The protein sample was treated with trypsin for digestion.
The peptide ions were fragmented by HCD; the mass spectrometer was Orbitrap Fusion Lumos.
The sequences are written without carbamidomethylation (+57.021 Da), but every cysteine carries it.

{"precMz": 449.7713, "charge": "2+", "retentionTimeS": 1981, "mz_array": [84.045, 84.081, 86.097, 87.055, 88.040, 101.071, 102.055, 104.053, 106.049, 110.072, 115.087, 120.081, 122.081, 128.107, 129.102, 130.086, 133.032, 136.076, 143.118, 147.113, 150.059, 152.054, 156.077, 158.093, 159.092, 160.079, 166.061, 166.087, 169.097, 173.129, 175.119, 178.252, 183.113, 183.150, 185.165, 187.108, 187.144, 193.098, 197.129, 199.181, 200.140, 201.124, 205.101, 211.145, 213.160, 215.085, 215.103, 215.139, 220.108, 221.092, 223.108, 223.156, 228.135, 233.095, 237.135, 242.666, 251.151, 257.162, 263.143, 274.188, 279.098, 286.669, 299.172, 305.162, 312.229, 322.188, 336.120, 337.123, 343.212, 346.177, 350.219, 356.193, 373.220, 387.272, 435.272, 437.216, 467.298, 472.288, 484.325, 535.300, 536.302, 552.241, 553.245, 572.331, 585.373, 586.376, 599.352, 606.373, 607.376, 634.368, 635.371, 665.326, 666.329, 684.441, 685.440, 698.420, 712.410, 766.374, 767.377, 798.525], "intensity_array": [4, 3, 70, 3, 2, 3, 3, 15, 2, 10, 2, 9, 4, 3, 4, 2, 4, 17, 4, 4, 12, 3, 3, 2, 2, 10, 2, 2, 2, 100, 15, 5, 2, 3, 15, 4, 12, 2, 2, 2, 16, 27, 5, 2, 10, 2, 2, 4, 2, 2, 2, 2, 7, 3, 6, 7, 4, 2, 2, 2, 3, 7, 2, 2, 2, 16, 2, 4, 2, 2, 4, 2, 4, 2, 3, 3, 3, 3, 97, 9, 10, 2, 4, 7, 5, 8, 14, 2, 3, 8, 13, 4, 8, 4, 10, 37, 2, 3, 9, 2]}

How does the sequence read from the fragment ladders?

The precursor is at m/z 449.7713, its charge is 2+, and its neutral mass is 897.528 Da.

y fragments, read from the C-terminus, starting with one water and one proton (19.018):
y1 175.119: +156.101 = R
y2 274.188: +99.069 = V
y3 387.272: +113.084 = L/I
y4 484.325: +97.053 = P
y5 599.352: +115.027 = D
y6 698.420: +99.068 = V
Delta mass, final y ion to intact peptide (MH+): 200.12 = a gap that could be L/I + S, or T + V

Combined: [200.12 Da]VDPLVR. These steps give only the mass of each gap. Any L could be I.

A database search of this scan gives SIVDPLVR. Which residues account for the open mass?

The gap of 200.12 is SI, calculated 200.116.
The peptide's calculated mass is 897.528 Da.

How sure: 0.99
Annotation: {"86.097": "L/I immonium", "88.040": "D immonium", "158.093": "y1-NH3", "173.129": "a2", "175.119": "y1", "183.113": "b2-H2O", "183.150": "internal PL-CO", "185.165": "internal IV-CO", "187.108": "internal VD-CO", "201.124": "b2", "211.145": "internal PL", "213.160": "internal IV", "215.103": "internal VD", "242.666": "y4++", "257.162": "y2-NH3", "274.188": "y2", "387.272": "y3", "467.298": "y4-NH3", "484.325": "y4", "599.352": "y5", "698.420": "y6"}